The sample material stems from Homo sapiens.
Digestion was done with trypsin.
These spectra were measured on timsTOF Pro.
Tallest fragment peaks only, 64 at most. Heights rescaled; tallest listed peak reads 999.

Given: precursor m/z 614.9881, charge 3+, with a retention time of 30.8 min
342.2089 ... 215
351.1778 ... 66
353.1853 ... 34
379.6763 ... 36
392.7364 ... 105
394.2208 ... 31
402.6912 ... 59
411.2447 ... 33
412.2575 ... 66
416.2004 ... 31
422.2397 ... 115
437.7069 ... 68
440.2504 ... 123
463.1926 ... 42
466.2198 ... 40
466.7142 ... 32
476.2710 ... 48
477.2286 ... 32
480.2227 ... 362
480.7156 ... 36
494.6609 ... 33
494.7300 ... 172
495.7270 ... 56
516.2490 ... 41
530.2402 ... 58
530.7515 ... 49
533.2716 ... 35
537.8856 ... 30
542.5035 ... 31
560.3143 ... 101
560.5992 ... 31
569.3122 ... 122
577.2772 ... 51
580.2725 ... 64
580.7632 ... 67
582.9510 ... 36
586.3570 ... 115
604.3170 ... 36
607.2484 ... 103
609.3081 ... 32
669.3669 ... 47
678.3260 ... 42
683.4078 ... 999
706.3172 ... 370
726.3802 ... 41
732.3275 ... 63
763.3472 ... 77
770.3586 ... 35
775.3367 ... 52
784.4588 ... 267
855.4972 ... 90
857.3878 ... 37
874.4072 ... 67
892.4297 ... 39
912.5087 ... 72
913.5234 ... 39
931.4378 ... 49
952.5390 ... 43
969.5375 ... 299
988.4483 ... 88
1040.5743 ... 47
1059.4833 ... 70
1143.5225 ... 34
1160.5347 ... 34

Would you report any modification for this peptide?
No, there is none to report.

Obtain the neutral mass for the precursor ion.
Neutral mass: 1841.942 Da; formula: (m/z − 1.00728) × 3.

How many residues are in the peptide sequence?
Number of residues: 19.

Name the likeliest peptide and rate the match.
VNHEPEPAGGATPGATLPK
Probability correct: 99%

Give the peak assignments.
342.2089  y7++
351.1778  b3+
392.7364  y8++
437.7069  b8++
440.2504  PGATL internal
463.1926  b4-NH3+
466.2198  b9++
476.2710  y11-H2O++
480.2227  b4+
494.7300  b10++
530.2402  b11++
560.3143  y13-H2O++
569.3122  y13++
577.2772  b5+
580.7632  b12++
586.3570  y6+
609.3081  precursor-NH3+++
678.3260  a6+
683.4078  y7+
706.3172  b6+
784.4588  y8+
855.4972  y9+
857.3878  b8-NH3+
874.4072  b8+
912.5087  y10+
931.4378  b9+
969.5375  y11+
988.4483  b10+
1040.5743  y12+
1059.4833  b11+
1143.5225  b12-NH3+
1160.5347  b12+